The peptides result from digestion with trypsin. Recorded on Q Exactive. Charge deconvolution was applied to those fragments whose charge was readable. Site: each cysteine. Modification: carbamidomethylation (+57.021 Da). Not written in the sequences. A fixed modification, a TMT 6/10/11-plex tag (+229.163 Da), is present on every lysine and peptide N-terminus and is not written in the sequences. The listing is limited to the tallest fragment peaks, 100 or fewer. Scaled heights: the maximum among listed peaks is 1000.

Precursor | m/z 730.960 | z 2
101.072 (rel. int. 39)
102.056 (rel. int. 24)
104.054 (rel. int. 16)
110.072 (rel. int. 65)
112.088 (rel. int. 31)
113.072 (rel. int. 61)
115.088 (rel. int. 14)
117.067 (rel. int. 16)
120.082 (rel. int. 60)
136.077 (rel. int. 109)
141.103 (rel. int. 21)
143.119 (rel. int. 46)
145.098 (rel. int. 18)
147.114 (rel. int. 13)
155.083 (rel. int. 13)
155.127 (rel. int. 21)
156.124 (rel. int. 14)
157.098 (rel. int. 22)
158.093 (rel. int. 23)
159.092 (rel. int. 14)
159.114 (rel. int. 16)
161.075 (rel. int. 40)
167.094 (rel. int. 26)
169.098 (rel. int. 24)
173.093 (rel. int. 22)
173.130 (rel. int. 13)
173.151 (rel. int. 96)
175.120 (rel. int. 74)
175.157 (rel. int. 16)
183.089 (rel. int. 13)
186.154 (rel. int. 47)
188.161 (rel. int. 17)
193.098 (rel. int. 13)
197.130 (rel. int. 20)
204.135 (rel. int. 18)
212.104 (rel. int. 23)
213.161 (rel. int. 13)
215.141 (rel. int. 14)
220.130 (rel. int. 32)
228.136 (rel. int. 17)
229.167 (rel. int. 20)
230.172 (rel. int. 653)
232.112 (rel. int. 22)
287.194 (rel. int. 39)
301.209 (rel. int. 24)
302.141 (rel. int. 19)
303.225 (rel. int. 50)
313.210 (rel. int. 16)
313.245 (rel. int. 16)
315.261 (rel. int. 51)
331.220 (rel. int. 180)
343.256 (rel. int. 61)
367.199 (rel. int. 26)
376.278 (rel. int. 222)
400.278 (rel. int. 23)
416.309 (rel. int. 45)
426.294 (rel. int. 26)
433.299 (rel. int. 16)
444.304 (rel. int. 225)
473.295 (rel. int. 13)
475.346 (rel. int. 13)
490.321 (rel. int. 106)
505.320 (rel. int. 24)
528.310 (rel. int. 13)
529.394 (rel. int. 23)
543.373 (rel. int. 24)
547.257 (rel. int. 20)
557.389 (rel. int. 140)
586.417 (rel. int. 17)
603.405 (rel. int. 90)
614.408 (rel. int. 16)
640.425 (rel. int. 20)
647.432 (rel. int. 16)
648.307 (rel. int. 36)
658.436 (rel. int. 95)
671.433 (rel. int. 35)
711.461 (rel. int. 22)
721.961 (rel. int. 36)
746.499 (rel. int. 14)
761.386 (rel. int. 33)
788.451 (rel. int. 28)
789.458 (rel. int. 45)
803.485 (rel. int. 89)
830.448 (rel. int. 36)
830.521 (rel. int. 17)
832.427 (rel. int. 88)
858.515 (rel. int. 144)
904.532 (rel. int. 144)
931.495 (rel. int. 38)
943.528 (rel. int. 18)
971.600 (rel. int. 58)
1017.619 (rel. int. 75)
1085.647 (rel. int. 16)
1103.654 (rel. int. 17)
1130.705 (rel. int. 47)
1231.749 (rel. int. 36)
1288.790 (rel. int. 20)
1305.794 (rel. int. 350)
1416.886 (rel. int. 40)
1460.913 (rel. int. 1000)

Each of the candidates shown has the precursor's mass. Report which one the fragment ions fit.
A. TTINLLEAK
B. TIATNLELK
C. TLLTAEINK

C

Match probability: 99%
Explained peaks: {"imm E": 102.056, "tag ion": 230.172, "a1": 303.225, "b1": 331.220, "y1": 376.278, "a2": 416.309, "b2-H2O": 426.294, "b2": 444.304, "y2-NH3": 473.295, "y2": 490.321, "a3": 529.394, "b3": 557.389, "y3": 603.405, "b4-H2O": 640.425, "b4": 658.436, "b5-H2O": 711.461, "parent-H2O²⁺": 721.961, "y5": 803.485, "a6": 830.521, "b6": 858.515, "y6": 904.532, "b7": 971.600, "y7": 1017.619, "b8": 1085.647, "y8": 1130.705, "parent": 1460.913}